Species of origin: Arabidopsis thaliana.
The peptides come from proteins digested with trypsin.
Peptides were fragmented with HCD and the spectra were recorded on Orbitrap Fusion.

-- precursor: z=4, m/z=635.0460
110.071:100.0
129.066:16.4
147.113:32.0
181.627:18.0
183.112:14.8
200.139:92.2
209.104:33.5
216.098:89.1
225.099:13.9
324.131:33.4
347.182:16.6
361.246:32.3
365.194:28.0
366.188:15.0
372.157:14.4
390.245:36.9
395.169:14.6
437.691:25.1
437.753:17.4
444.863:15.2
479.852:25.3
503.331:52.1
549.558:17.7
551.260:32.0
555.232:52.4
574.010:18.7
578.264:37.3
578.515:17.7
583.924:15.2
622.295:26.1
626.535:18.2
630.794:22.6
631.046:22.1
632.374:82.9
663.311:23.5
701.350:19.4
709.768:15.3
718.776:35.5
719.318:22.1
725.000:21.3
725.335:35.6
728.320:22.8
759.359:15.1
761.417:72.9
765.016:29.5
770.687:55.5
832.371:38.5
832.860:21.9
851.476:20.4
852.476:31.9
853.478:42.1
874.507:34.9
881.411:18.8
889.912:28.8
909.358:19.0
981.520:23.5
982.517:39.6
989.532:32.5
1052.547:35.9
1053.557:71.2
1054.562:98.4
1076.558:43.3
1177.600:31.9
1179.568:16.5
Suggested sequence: NLHADAHDFDSHTSDLEEISRK, probability 0.99
PTMs: none
Molecular formula: C106H161N33O40
Monoisotopic mass: 2536.1579 Da
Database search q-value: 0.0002
Observed mass: 2536.155 Da
Specificity: one end was not made by the enzyme
Explained peaks:
110.071:100.0 (Imm-H)
129.066:16.4 (?)
147.113:32.0 (y1+)
181.627:18.0 (?)
183.112:14.8 (?)
200.139:92.2 (a2+)
209.104:33.5 (int. HA)
216.098:89.1 (?)
225.099:13.9 (int. SH)
324.131:33.4 (int. HAD)
347.182:16.6 (b3-H2O+)
361.246:32.3 (?)
365.194:28.0 (b3+)
366.188:15.0 (?)
372.157:14.4 (?)
390.245:36.9 (y3+)
395.169:14.6 (int. HADA)
437.691:25.1 (b8++)
437.753:17.4 (y7++)
444.863:15.2 (?)
479.852:25.3 (?)
503.331:52.1 (y4+)
549.558:17.7 (?)
551.260:32.0 (b5+)
555.232:52.4 (b15+++)
574.010:18.7 (?)
578.264:37.3 (y20++++)
578.515:17.7 (y20++++ iso1)
583.924:15.2 (?)
622.295:26.1 (b6+)
626.535:18.2 (?)
630.794:22.6 (precursor-NH3++++)
631.046:22.1 (precursor-NH3++++ iso1)
632.374:82.9 (y5+)
663.311:23.5 (?)
701.350:19.4 (y12++)
709.768:15.3 (?)
718.776:35.5 (?)
719.318:22.1 (?)
725.000:21.3 (y19+++)
725.335:35.6 (y19+++ iso1)
728.320:22.8 (?)
759.359:15.1 (b7+)
761.417:72.9 (y6+)
765.016:29.5 (?)
770.687:55.5 (y20+++)
832.371:38.5 (?)
832.860:21.9 (?)
851.476:20.4 (?)
852.476:31.9 (?)
853.478:42.1 (?)
874.507:34.9 (y7+)
881.411:18.8 (y15-NH3++)
889.912:28.8 (y15++)
909.358:19.0 (?)
981.520:23.5 (?)
982.517:39.6 (?)
989.532:32.5 (y8+)
1052.547:35.9 (?)
1053.557:71.2 (?)
1054.562:98.4 (?)
1076.558:43.3 (y9+)
1177.600:31.9 (y10+)
1179.568:16.5 (?)